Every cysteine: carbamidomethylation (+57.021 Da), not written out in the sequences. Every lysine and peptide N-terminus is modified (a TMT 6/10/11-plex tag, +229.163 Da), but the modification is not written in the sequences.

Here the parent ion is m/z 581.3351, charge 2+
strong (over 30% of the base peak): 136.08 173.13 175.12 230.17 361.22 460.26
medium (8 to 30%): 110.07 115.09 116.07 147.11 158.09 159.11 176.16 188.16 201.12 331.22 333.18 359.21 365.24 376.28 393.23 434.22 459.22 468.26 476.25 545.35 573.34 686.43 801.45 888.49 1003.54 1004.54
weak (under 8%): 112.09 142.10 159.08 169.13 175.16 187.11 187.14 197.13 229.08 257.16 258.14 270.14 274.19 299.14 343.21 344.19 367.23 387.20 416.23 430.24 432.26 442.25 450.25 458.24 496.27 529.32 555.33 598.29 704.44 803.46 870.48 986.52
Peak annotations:
175.12 y1 +R
274.19 y2 +V
361.22 y3 +S
476.25 y4 +N[Deamidated]
803.46 y7 +TIL
359.21 b1 +E
460.26 b2 +T
573.34 b3 +I
686.43 b4 +L
801.45 b5 +N[Deamidated]
888.49 b6 +S
158.09 y1-NH3
257.16 y2-NH3
343.21 y3-H2O
344.19 y3-NH3
458.24 y4-H2O
459.22 y4-NH3
393.23 y7-H2O++
442.25 b2-H2O
555.33 b3-H2O
870.48 b6-H2O
331.22 a1
432.26 a2
545.35 a3
159.11 internal SV-CO
187.11 internal SV
112.09 Imm-R-NH3
230.17 tag ion
Proposed peptides:
- ETILN[Deamidated]SVR, almost certain, 99%
Elemental formula: C47[13C]4H89N12[15N]O17 | Bonds covered: 7 of 7 | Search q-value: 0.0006 | Protein match: Ribosome-releasing factor 2, mitochondrial (GFM2, Q969S9) | Protein's organism: Homo sapiens | Residues the ladder does not order: none

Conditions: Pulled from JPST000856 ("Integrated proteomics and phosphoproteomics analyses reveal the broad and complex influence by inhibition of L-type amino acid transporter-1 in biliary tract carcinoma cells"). This one is from Homo sapiens. Experimental condition: strain: KKU-100; material: biliary tract cancer cells; extract: whole proteome. Enzyme used for proteolysis: trypsin. These spectra were measured on Q Exactive.